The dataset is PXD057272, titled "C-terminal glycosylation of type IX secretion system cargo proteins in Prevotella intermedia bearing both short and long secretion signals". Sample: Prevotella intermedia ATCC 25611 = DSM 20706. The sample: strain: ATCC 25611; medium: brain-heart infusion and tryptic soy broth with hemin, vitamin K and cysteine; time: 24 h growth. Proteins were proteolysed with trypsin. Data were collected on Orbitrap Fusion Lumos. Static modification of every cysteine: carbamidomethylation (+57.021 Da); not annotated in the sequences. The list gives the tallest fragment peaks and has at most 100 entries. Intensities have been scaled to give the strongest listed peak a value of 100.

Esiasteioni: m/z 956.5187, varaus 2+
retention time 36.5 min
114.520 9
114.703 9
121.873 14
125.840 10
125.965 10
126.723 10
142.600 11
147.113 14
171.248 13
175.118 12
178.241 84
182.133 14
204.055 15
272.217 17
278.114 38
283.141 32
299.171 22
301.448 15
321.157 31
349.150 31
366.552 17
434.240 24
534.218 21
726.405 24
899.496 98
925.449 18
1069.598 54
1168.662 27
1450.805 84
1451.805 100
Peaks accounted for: {"147.113": "y(1) +K", "899.496": "y(7)", "1069.598": "y(9) +GI", "1168.662": "y(10) +V", "1450.805": "y(13) +PNA", "278.114": "b(3) +YGG", "349.150": "b(4) +A", "321.157": "a(4)", "283.141": "internal PNA", "299.171": "internal GGAL", "1451.805": "y(13) isotope"}
Top hit: YGGALPNAVGIPEEQLRK (90%)
PTMs: none; Formula: C85H138N24O26; Calculated mass: 1911.0214 Da; Intensity explained: 60%; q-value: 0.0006; Source protein: Fructose-1,6-bisphosphate aldolase, class II (fba, A0A2A6ECV4); Organism: Prevotella intermedia